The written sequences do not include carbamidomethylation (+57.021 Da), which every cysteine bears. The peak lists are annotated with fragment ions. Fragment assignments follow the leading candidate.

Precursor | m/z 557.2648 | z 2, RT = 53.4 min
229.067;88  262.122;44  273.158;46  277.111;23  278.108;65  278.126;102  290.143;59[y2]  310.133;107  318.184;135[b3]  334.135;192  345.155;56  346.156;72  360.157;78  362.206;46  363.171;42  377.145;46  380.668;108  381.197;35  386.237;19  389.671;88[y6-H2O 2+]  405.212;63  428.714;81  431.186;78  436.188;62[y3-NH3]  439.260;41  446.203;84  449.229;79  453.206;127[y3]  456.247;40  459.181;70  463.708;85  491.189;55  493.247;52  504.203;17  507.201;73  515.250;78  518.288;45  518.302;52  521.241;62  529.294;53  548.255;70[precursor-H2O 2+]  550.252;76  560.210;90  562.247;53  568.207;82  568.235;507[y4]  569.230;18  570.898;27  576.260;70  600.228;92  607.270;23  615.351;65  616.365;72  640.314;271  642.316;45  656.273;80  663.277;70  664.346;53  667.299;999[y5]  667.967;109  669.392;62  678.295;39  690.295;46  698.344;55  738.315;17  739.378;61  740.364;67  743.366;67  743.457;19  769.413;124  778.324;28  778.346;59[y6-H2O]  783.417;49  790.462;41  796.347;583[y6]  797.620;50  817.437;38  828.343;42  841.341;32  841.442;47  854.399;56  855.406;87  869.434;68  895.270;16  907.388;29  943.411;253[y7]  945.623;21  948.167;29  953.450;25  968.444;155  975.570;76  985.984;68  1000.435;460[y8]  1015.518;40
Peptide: LGFEVDYDR
Probability: 99%
Could also be: nothing close
Chemical formula: C50H72N12O17 | Calculated monoisotopic mass: 1112.5138 Da | Precursor error: +1.1 ppm | Bond coverage: 7 of 8 | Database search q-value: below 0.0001 | Measured neutral mass: 1112.515 Da
Apparently also in the isolation window: FNDVFNTMK [z=2] - b3 at 377.15, y5 at 640.31, y6 at 739.38, y7 at 854.40, y8 at 968.44

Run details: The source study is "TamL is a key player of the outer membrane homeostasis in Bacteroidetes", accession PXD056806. The sample material stems from Flavobacterium johnsoniae. Sample conditions: medium: CYE medium. Proteolysis was carried out with trypsin. Spectra from timsTOF Pro.